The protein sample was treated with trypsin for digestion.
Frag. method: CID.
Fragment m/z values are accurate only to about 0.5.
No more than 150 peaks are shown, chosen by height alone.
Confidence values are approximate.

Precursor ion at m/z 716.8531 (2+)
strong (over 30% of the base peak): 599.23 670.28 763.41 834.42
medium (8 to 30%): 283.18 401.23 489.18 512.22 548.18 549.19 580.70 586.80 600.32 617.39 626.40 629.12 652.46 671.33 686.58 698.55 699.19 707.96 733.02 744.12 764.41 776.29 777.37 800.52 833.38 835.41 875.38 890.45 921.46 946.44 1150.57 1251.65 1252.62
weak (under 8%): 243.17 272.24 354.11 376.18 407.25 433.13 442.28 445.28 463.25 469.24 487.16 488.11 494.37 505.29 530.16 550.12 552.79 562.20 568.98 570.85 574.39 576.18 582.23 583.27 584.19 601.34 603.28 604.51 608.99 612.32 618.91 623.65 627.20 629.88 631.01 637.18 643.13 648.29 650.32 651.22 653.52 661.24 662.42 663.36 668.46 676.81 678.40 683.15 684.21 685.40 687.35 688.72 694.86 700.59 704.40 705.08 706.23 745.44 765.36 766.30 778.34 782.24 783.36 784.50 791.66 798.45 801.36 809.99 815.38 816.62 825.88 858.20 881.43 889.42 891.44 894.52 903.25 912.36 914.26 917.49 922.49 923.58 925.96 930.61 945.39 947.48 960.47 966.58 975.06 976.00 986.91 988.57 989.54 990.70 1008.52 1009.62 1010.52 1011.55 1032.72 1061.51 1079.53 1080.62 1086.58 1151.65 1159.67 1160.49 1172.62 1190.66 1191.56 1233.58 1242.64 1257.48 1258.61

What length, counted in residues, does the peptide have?
It has 13 residues.

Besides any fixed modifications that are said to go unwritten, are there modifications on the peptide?
None to report.

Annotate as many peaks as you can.
y2 283.18, y3 354.11, y5 512.22, y6 599.23, y7 670.28, y8 833.38, y9 946.44, y11 1190.66, b2 243.17, b4 487.16, b5 600.32, b6 763.41, b7 834.42, b8 921.46, b9 1008.52, b10 1079.53, b11 1150.57, b12 1251.65, y8-H2O 815.38, b4-H2O 469.24, b6-H2O 745.44, b10-H2O 1061.51, b12-H2O 1233.58, parent-H2O++ 707.96, b5 iso1 601.34, y7 iso1 671.33, b6 iso1 764.41, b7 iso1 835.41, b8 iso1 922.49, y9 iso1 947.48, b11 iso1 1151.65, y11 iso1 1191.56, b12 iso1 1252.62

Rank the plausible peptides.
* EIPFLYASSAATY (99%)

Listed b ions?
b2, b4, b5, b6, b7, b8, b9, b10, b11 and b12.

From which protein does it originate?
ADP-L-glycero-D-manno-heptose-6-epimerase (hldD, P67911), residues 108 to 120.